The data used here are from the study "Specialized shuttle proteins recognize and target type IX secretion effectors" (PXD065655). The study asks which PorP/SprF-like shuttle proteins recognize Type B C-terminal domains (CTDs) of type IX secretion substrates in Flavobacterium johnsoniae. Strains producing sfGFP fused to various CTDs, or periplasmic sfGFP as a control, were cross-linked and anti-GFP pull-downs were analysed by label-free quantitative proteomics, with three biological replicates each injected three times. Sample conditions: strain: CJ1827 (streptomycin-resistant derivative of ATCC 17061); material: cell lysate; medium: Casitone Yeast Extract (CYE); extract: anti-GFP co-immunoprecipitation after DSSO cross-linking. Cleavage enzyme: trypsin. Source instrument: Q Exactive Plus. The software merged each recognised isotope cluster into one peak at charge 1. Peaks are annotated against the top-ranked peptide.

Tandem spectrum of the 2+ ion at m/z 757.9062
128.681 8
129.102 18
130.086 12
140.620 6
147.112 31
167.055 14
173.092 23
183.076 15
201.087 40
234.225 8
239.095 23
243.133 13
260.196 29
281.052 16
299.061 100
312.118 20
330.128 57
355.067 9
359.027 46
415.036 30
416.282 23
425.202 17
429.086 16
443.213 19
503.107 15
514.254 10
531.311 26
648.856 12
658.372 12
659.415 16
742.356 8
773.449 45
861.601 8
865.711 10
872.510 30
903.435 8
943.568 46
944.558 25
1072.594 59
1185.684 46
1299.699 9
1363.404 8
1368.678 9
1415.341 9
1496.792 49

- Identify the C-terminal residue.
  Lysine (K).

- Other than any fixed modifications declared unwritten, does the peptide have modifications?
  Modified: yes (deamidation on N10).

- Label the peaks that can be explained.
  y1-H2O 129.102 | y1-NH3 130.086 | y1 147.112 | a2 173.092 | b2-H2O 183.076 | b2 201.087 | internal EL 243.133 | y2 260.196 | b3-H2O 312.118 | b3 330.128 | y4 416.282 | b4-H2O 425.202 | b4 443.213 | y5 531.311 | y12-H2O++ 648.856 | y6 659.415 | b7 742.356 | y7 773.449 | y8 872.510 | y9 943.568 | y10 1072.594 | y11 1185.684 | b13 1368.678

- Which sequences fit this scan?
  EAELEAVNKN(+0.98)GVLK - 98%

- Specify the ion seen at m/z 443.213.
  m/z 443.213 represents b4, namely the first 4 residues (EAEL), charge 1+.

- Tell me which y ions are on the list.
  y1, y2, y4, y5, y6, y7, y8, y9, y10 and y11.